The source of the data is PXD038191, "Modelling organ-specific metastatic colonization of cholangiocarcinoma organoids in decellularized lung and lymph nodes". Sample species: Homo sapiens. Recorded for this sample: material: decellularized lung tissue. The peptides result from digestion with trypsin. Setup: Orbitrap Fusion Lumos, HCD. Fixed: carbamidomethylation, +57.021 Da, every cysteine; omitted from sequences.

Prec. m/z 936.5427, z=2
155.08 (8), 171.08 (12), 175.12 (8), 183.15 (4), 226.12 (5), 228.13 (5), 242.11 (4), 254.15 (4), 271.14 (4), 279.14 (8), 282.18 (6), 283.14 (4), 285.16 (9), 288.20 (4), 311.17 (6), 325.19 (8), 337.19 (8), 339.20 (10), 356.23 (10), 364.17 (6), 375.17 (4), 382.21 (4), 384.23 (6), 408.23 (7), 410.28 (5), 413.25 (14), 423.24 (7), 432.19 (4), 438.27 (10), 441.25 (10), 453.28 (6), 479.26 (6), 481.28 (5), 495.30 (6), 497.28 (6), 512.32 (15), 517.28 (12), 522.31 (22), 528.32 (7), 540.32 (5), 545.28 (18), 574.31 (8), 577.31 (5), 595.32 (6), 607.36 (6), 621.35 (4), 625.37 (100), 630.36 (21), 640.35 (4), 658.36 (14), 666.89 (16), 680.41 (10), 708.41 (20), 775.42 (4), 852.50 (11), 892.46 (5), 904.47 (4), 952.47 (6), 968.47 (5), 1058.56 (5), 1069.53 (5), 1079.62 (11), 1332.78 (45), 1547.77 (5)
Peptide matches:
1. GVGGLGVPGVGGLGGIPPAAAAK (90%)
Mods: none; Elemental formula: C84H142N24O24; Observed mass: 1871.071 Da
Explained peaks: 625.37 y7, 1332.78 y16, 522.31 b7-18, 666.89 y16(2+), 512.32 a7, 413.25 a6, 1079.62 y13, 852.50 y10, 356.23 a5, 441.25 b6, 285.16 int. GGLG, 155.08 int. PG, 325.19 int. GGIP, 337.19 int. PPAA, 528.32 y6, 408.23 int. PPAAA, 423.24 b6-18, 479.26 int. PPAAAA, 384.23 b5, 311.17 int. GVPG, 481.28 int. PGVGGL, 540.32 b7, 228.13 int. GGL, 254.15 int. GVP, 382.21 int. PAAAA, 271.14 b4